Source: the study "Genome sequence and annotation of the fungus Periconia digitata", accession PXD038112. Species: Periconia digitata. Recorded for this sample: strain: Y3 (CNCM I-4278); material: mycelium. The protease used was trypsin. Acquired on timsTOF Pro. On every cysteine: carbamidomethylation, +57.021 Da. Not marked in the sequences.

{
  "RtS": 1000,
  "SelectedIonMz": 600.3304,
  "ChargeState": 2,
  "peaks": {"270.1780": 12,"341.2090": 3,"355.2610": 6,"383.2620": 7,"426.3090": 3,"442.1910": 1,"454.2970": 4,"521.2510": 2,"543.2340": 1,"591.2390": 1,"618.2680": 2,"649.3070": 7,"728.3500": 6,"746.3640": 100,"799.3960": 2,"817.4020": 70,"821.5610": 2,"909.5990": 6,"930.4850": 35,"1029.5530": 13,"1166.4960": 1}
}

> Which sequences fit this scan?
1. AVVIAPGADTTGK (confidence 99%)

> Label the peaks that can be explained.
y8 at 746.3640, y9 at 817.4020, y10 at 930.4850, y11 at 1029.5530, b3 at 270.1780, b4 at 383.2620, y7 at 649.3070, y8-18 at 728.3500, b5 at 454.2970, y9-18 at 799.3960, y5 at 521.2510, PGADT internal at 442.1910, PGADTT internal at 543.2340